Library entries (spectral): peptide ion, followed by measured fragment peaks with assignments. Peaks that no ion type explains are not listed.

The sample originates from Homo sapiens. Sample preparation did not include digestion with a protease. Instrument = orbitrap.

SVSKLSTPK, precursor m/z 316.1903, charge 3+
129.103 (rel. 1000) "y1-H2O"
130.087 (rel. 118) "y1-NH3"
147.113 (rel. 149) "y1"
159.113 (rel. 720) "a2"
216.135 (rel. 113) "internal SK"
226.156 (rel. 93) "y2-H2O"
244.167 (rel. 404) "y2"
311.209 (rel. 36) "internal SKL-H2O"
329.222 (rel. 42) "internal SKL"
345.215 (rel. 78) "y3"
432.246 (rel. 85) "y4"
545.331 (rel. 328) "y5"
673.423 (rel. 90) "y6"
760.453 (rel. 126) "y7"
Conf.: 0.99

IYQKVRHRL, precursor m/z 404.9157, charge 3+
136.076 (rel. 274) "imm. Y"
249.161 (rel. 58) "a2"
292.130 (rel. 28) "internal YQ"
387.202 (rel. 16) "b3-H2O"
425.263 (rel. 40) "y3"
564.337 (rel. 37) "y4-NH3"
663.406 (rel. 68) "y5-NH3"
680.434 (rel. 22) "y5"
791.502 (rel. 152) "y6-NH3"
808.531 (rel. 93) "y6"
919.560 (rel. 93) "y7-NH3"
936.587 (rel. 341) "y7"
1064.609 (rel. 28) "b8-NH3"
1082.624 (rel. 148) "y8-NH3"
1099.650 (rel. 1000) "y8"
Conf.: 0.99

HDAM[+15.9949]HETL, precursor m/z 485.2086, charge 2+
74.061 (rel. 108) "imm. T"
86.097 (rel. 350) "imm. L/I"
102.055 (rel. 156) "imm. E"
110.072 (rel. 823) "imm. H"
132.102 (rel. 132) "y1"
233.150 (rel. 203) "y2"
253.093 (rel. 172) "b2"
471.166 (rel. 145) "b4"
580.230 (rel. 442) "a5"
608.225 (rel. 553) "b5"
673.269 (rel. 454) "b6-CH4SO"
709.271 (rel. 364) "a6"
737.267 (rel. 1000) "b6"
774.316 (rel. 493) "b7-CH4SO"
820.302 (rel. 303) "b7-H2O"
838.315 (rel. 667) "b7"
969.409 (rel. 615) "p"
Conf.: 0.99

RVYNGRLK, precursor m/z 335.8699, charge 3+
129.103 (rel. 405) "y1-H2O"
130.087 (rel. 142) "y1-NH3"
136.076 (rel. 1000) "imm. Y"
147.113 (rel. 93) "y1"
228.183 (rel. 359) "a2"
239.150 (rel. 612) "b2-NH3"
256.178 (rel. 503) "b2"
391.247 (rel. 205) "a3"
419.241 (rel. 230) "b3"
473.321 (rel. 272) "y4"
570.333 (rel. 120) "y5-NH3"
587.364 (rel. 197) "y5"
729.382 (rel. 251) "b6-NH3"
746.407 (rel. 292) "b6"
Conf.: 0.99